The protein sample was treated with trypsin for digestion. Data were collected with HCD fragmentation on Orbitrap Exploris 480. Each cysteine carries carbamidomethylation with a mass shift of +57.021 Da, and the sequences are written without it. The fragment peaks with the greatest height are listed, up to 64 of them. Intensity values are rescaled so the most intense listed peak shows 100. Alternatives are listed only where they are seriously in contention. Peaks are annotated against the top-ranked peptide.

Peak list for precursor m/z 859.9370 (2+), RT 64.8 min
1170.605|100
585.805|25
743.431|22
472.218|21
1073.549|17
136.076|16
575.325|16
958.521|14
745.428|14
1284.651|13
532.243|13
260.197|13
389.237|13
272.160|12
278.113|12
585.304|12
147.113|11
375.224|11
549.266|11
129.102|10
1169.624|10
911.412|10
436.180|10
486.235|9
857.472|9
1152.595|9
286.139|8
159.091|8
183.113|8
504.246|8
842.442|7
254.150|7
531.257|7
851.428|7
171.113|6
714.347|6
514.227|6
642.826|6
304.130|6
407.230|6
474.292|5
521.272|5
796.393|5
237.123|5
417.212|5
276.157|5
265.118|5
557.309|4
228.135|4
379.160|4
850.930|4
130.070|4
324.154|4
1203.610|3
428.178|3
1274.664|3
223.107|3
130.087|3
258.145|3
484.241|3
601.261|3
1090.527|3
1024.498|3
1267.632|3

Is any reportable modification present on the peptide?
Yes, the peptide is modified: deamidation on N7.

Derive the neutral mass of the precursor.
With 1.00728 as the proton mass, (m/z − 1.00728) × 2 = 1717.859 Da.

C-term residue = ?
K = lysine.

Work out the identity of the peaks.
y1 147.113 | y2 260.197 | y3 375.224 | y4 474.292 | y7 743.431 | y8 857.472 | y9 958.521 | y10 1073.549 | y11 1170.605 | y11 2+ 585.805 | y12 1284.651 | y12 2+ 642.826 | b2 171.113 | b3 272.160 | b5 549.266 | y1-H2O 129.102 | y1-NH3 130.087 | y11-H2O 1152.595 | b3-H2O 254.150 | b4-H2O 417.212 | b5-H2O 531.257 | b5-NH3 532.243 | a5 521.272 | p-H2O 2+ 850.930 | p-NH3 2+ 851.428 | int(TY-CO) 237.123 | int(TY) 265.118 | int(YN) 278.113 | int(TYN) 379.160 | int(NPN[Deamidated]T) 428.178 | int(GTYN) 436.180 | int(PATVD) 484.241 | Imm-Y 136.076

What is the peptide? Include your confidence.
- IGTYNPN[Deamidated]TNPATVDLK | confident

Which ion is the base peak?
mz=1170.605; ion=y11; description=the last 11 residues (PNTNPATVDLK), charge 1+

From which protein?
Small ribosomal subunit protein bS16 (rpsP, A0A139LAP7, Bacteroides intestinalis), residues 37 to 52.